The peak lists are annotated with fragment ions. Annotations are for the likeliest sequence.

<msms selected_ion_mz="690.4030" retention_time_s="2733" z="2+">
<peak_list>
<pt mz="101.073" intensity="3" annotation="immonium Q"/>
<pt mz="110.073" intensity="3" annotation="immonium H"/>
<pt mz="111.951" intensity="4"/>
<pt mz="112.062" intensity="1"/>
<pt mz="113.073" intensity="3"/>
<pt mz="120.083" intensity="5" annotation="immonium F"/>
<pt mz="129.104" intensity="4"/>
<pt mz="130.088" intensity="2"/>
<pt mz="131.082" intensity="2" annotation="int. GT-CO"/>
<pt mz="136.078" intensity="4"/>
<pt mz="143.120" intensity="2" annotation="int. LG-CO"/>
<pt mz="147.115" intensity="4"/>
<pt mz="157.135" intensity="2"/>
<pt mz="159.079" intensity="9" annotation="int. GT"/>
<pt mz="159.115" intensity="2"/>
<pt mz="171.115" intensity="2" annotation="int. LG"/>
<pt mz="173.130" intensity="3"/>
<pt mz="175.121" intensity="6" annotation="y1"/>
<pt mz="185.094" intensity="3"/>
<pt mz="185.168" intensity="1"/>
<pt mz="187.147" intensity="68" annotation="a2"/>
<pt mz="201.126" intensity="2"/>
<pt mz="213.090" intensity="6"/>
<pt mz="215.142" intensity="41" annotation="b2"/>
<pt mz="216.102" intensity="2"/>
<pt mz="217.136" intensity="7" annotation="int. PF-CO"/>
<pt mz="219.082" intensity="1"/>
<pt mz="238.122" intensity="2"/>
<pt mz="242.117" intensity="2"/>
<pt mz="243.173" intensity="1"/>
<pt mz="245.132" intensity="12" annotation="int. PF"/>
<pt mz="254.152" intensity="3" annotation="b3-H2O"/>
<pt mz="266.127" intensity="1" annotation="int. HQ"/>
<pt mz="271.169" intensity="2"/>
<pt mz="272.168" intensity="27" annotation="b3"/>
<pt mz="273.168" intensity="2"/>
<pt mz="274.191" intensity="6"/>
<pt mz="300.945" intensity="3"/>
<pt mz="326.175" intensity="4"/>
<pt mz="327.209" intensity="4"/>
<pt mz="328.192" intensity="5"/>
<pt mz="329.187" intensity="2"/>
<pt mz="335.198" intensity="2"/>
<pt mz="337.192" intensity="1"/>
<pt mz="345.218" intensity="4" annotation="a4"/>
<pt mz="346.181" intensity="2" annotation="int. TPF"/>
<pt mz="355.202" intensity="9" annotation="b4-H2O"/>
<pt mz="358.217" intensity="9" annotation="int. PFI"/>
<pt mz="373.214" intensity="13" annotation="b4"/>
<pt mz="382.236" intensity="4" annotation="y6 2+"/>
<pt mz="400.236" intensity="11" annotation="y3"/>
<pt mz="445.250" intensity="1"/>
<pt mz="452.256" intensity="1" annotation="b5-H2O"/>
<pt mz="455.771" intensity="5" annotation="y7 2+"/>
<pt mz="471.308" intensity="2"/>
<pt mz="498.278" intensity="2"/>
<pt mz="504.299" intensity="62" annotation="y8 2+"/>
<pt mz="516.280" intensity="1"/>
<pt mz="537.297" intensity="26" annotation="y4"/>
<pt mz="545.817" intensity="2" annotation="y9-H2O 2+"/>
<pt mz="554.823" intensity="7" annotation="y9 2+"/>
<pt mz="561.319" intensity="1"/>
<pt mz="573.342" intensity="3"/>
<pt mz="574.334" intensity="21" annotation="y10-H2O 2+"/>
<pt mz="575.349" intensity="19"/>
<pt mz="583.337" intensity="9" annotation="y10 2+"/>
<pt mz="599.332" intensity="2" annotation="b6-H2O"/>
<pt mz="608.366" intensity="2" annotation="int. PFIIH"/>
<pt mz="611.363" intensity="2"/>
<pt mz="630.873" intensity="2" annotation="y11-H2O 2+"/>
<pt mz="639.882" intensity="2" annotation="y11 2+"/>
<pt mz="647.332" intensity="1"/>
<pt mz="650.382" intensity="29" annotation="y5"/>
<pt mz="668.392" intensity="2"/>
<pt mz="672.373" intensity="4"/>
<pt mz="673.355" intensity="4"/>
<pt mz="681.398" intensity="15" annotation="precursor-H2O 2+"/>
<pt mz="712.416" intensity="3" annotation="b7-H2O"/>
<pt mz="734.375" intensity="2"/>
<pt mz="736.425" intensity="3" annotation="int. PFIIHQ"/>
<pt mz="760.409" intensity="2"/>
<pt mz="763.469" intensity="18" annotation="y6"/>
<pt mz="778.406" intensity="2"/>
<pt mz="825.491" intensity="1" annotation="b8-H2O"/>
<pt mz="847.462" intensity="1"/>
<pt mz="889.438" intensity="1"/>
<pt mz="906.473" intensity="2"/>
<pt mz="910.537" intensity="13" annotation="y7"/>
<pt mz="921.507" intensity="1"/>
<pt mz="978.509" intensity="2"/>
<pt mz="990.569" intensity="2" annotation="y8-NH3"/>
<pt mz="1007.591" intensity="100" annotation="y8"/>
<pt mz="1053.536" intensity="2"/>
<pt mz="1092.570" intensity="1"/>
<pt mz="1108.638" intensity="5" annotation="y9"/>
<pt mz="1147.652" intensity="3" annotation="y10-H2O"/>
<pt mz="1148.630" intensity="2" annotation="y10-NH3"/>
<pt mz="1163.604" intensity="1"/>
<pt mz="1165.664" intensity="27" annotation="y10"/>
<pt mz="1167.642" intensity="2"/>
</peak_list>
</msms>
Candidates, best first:
1. TLGTPFIIHQPR (99%)
Mass error: +14.0 ppm
Intensity explained: 80%
Backbone bonds with an ion: 10 of 11
Precursor neutral mass: 1378.791 Da

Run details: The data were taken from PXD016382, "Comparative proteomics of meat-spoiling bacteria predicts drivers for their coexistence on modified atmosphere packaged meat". Recorded for this sample: material: bacterial cells; medium: meat simulation medium; time: exponential growth phase. The protease used was trypsin. Tandem mass spectra were obtained on Q Exactive HF-X by means of HCD fragmentation.